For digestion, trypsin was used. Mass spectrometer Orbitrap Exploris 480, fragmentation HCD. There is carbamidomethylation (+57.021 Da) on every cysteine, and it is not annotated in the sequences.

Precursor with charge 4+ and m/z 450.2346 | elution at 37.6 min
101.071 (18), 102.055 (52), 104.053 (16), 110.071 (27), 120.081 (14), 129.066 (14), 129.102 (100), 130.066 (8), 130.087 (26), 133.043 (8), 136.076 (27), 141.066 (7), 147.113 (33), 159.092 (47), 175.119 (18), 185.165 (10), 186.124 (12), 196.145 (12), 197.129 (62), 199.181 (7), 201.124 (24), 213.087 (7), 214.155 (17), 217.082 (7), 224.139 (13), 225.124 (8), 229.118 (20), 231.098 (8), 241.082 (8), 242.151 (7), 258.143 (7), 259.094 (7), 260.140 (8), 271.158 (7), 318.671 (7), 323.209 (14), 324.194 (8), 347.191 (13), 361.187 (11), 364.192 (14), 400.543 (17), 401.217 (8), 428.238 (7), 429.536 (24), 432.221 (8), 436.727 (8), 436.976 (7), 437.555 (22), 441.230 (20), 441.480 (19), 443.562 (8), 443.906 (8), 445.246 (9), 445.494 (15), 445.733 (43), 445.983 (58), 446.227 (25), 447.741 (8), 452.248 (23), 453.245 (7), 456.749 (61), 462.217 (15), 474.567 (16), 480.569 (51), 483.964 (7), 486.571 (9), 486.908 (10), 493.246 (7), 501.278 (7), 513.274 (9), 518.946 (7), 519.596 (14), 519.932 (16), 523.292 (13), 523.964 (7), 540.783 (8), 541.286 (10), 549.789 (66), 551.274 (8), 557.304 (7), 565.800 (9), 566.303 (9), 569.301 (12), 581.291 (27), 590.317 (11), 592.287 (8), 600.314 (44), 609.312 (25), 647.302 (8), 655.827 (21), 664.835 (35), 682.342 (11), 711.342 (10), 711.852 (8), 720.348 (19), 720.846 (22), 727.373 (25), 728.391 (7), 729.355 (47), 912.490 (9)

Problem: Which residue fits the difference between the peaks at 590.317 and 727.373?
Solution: The observed gap, 137.056, agrees with the residue mass of histidine (H), 137.059.

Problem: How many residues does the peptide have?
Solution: Number of residues: 15.

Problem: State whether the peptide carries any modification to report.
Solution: No, none to report.

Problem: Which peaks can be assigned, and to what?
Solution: 147.11 is y1 +K, 347.19 is y3 +AE, 462.22 is y4 +D, 590.32 is y5 +K, 727.37 is y6 +H, 364.19 is y6²⁺, 428.24 is y7²⁺ +K, 912.49 is y8 +G, 456.75 is y8²⁺, 549.79 is y9²⁺ +W, 600.31 is y10²⁺ +T, 400.54 is y10³⁺, 664.84 is y11²⁺ +E, 443.56 is y11³⁺, 729.36 is y12²⁺ +E, 486.57 is y12³⁺, 519.60 is y13³⁺ +V, 242.15 is b2 +QL, 551.27 is b14³⁺, 129.10 is y1-H2O, 130.09 is y1-NH3, 258.14 is y2-H2O, 130.07 is y2-NH3²⁺, 447.74 is y8-H2O²⁺, 540.78 is y9-H2O²⁺, 655.83 is y11-H2O²⁺, 720.35 is y12-H2O²⁺, 720.85 is y12-NH3²⁺, 224.14 is b2-H2O, 225.12 is b2-NH3, 323.21 is b3-H2O, 324.19 is b3-NH3, 452.25 is b4-H2O, 581.29 is b5-H2O, 682.34 is b6-H2O, 101.07 is a1, 214.16 is a2, 445.73 is prec-H2O⁴⁺, 445.98 is prec-NH3⁴⁺, 186.12 is internal GK, 201.12 is internal VE-CO, 213.09 is internal ET-H2O, 229.12 is internal VE, 231.10 is internal ET, 241.08 is internal EE-H2O, 259.09 is internal EE, 102.06 is imm. E, 110.07 is imm. H, 159.09 is imm. W, 486.91 is y12³⁺ M+1, 519.93 is y13³⁺ M+1, 541.29 is y9-H2O²⁺ M+1

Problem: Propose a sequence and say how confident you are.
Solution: QLVEETWGKHKDAEK (confident)

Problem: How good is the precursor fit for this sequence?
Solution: The calculated value is m/z 450.2337, and the resulting error is +2.0 ppm.

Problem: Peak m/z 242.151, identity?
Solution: m/z 242.151 represents b2, namely the first 2 residues (QL), charge 1+.

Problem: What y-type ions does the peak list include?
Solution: y1, y3, y4, y5, y6, y7, y8, y9, y10, y11, y12 and y13.